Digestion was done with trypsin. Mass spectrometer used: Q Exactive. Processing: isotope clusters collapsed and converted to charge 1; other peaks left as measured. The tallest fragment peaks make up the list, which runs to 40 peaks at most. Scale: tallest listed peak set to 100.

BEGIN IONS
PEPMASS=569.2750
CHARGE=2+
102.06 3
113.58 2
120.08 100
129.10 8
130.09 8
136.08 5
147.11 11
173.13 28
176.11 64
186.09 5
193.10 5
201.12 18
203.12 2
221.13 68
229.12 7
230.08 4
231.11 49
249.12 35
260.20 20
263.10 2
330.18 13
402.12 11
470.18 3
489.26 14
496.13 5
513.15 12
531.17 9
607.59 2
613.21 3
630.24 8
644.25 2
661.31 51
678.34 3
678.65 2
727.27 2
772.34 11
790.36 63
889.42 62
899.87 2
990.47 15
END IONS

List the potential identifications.
1. FTVEGDNDIK - 0.99

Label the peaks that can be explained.
102.06: immonium E | 120.08: immonium F | 129.10: y1-H2O | 130.09: y1-NH3 | 147.11: y1 | 173.13: TV-CO internal | 201.12: TV internal | 221.13: a2 | 229.12: VE internal | 230.08: DN internal | 231.11: b2-H2O | 249.12: b2 | 260.20: y2 | 330.18: b3-H2O | 402.12: GDND internal | 489.26: y4 | 661.31: y6 | 772.34: y7-H2O | 790.36: y7 | 889.42: y8 | 990.47: y9

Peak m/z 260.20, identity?
m/z 260.20 is due to y2, that is, the last 2 residues (IK), charge 1+.